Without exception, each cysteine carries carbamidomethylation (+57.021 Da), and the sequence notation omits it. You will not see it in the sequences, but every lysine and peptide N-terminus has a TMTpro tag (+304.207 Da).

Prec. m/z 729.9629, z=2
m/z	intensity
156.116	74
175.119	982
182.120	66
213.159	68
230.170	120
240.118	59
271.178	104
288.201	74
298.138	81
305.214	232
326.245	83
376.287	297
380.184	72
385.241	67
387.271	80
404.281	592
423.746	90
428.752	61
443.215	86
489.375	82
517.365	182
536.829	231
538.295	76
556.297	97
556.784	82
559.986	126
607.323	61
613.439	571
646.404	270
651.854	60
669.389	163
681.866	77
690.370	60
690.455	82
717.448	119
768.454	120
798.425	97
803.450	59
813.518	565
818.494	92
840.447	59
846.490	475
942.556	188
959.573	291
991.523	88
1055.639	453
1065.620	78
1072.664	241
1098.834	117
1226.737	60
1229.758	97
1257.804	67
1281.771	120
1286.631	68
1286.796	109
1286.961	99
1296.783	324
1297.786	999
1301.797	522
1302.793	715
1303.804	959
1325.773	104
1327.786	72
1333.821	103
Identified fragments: 175.119 = y1 +R, 288.201 = y2 +L, 387.271 = y3 +V, 613.439 = y5 +LL, 813.518 = y7 +AE, 942.556 = y8 +E, 1055.639 = y9 +L, 404.281 = b1 +V, 517.365 = b2 +L, 646.404 = b3 +E, 717.448 = b4 +A, 846.490 = b5 +E, 959.573 = b6 +L, 1072.664 = b7 +L, 271.178 = y2-NH3, 376.287 = a1, 489.375 = a2, 818.494 = a5, 213.159 = internal LV, 326.245 = internal LLV, 443.215 = internal LEAE, 305.214 = intact tag
Best match: VLEAELLVLR [99%]
PTMs: only the fixed ones
Mass error: -2.0 ppm
Explained intensity: 47%
Protein match: Neurofilament light polypeptide (NEFL, P07196)
Location: 117-126
Species: Homo sapiens
Residues the ladder does not order: none

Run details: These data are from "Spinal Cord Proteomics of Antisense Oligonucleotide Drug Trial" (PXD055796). The sample was sourced from Homo sapiens. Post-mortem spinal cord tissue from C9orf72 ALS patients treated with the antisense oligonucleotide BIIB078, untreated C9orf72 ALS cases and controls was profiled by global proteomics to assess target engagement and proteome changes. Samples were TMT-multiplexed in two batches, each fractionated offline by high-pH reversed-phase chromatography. Experimental condition: run type: fraction series; material: spinal cord tissue; extract: high-pH reversed-phase peptide fraction; fraction: 06. Proteins were proteolysed with trypsin. The instrument in this experiment was Orbitrap Astral; ions were fragmented by HCD.